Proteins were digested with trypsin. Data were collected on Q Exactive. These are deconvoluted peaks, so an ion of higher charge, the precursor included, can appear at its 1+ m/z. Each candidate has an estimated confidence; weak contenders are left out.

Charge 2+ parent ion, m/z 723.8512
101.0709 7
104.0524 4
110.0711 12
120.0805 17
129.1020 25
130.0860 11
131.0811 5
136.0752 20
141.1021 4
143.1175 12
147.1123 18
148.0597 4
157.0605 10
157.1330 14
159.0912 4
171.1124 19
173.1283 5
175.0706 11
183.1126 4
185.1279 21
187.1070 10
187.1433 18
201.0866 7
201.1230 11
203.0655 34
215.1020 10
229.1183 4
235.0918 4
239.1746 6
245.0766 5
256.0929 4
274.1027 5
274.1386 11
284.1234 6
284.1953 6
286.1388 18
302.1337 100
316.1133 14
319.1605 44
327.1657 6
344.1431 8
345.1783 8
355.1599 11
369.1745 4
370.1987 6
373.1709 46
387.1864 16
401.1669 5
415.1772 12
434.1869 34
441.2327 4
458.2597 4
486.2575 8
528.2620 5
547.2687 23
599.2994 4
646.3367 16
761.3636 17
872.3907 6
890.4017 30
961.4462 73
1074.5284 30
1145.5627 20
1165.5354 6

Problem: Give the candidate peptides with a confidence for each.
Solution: SDVALAEDVIDGDK [high]

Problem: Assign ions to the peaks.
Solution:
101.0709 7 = unknown
104.0524 4 = unknown
110.0711 12 = unknown
120.0805 17 = unknown
129.1020 25 = y1-H2O
130.0860 11 = y1-NH3
131.0811 5 = unknown
136.0752 20 = unknown
141.1021 4 = unknown
143.1175 12 = internal VA-CO
147.1123 18 = y1
148.0597 4 = unknown
157.0605 10 = unknown
157.1330 14 = internal AL-CO
159.0912 4 = unknown
171.1124 19 = internal VA
173.1283 5 = unknown
175.0706 11 = a2
183.1126 4 = unknown
185.1279 21 = internal AL
187.1070 10 = internal DV-CO
187.1433 18 = unknown
201.0866 7 = internal AE
201.1230 11 = internal ID-CO
203.0655 34 = b2
215.1020 10 = internal DV
229.1183 4 = internal ID
235.0918 4 = unknown
239.1746 6 = unknown
245.0766 5 = internal ED
256.0929 4 = unknown
274.1027 5 = unknown
274.1386 11 = a3
284.1234 6 = b3-H2O
284.1953 6 = internal VAL
286.1388 18 = internal DVA
302.1337 100 = b3
316.1133 14 = internal AED
319.1605 44 = y3
327.1657 6 = unknown
344.1431 8 = internal EDV
345.1783 8 = a4
355.1599 11 = b4-H2O
369.1745 4 = unknown
370.1987 6 = unknown
373.1709 46 = b4
387.1864 16 = unknown
401.1669 5 = internal IDGD
415.1772 12 = unknown
434.1869 34 = y4
441.2327 4 = unknown
458.2597 4 = a5
486.2575 8 = b5
528.2620 5 = unknown
547.2687 23 = y5
599.2994 4 = unknown
646.3367 16 = y6
761.3636 17 = y7
872.3907 6 = y8-H2O
890.4017 30 = y8
961.4462 73 = y9
1074.5284 30 = y10
1145.5627 20 = y11
1165.5354 6 = unknown

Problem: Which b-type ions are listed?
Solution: b2, b3, b4 and b5.

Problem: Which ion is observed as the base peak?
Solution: What appears at m/z 302.1337 is b3, namely the first 3 residues (SDV), charge 1+.

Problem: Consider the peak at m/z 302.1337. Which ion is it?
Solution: The annotation at m/z 302.1337 is b3, which stands for the first 3 residues (SDV), charge 1+.

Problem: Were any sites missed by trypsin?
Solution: Count: 0.